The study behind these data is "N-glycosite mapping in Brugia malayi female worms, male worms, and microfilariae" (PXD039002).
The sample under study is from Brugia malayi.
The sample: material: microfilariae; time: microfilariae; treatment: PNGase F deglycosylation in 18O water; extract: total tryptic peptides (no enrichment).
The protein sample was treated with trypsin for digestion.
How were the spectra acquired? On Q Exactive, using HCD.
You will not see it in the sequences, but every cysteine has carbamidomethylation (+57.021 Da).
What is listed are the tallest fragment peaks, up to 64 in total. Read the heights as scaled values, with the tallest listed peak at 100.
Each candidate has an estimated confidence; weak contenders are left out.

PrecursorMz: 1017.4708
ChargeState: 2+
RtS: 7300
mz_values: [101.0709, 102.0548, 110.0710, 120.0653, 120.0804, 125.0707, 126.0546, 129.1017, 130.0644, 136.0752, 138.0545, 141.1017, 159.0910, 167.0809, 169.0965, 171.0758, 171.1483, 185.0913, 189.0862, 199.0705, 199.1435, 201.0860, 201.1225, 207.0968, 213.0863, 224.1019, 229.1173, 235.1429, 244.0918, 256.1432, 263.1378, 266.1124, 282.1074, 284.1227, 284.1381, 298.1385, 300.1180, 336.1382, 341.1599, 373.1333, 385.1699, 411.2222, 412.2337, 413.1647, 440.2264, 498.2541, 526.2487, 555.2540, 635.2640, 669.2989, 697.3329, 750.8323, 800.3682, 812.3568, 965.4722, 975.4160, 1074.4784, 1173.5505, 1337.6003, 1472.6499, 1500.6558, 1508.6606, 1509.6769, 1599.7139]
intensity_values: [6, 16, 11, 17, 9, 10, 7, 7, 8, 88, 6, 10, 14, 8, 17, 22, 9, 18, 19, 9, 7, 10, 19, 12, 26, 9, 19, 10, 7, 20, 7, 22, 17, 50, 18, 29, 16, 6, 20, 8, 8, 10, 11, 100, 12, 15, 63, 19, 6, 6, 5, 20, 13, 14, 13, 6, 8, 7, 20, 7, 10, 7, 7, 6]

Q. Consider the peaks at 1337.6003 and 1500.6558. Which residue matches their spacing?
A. The distance between the peaks is 163.0555, which fits the residue mass of tyrosine (Y), 163.0633.

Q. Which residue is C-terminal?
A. Threonine, i.e. T.

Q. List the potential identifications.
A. DPAEIPWGVDGAEYVVEST (0.99)

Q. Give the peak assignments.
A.
m/z 413.1647: b(4)
m/z 136.0752: immonium Y
m/z 526.2487: b(5)
m/z 284.1227: b(3)
m/z 298.1385: int. PAE
m/z 213.0863: b(2)
m/z 266.1124: b(3)-H2O
m/z 1337.6003: b(13)
m/z 256.1432: int. PW-CO
m/z 341.1599: int. PWG
m/z 201.1225: int. VE-CO
m/z 229.1173: int. VE
m/z 189.0862: y(2)-H2O
m/z 555.2540: int. PWGVD
m/z 284.1381: int. PW
m/z 185.0913: a(2)
m/z 120.0653: y(1)
m/z 169.0965: int. PA
m/z 102.0548: y(1)-H2O
m/z 498.2541: a(5)
m/z 159.0910: immonium W
m/z 965.4722: b(9)
m/z 440.2264: int. PWGV
m/z 207.0968: y(2)
m/z 141.1017: int. PA-CO
m/z 235.1429: int. YV-CO
m/z 411.2222: int. PAEI
m/z 1500.6558: b(14)
m/z 201.0860: int. AE
m/z 171.1483: int. VV-CO
m/z 385.1699: a(4)
m/z 373.1333: int. DGAE
m/z 199.1435: int. VV
m/z 244.0918: int. DGA
m/z 263.1378: int. YV
m/z 336.1382: y(3)
m/z 1599.7139: b(15)
m/z 697.3329: y(6)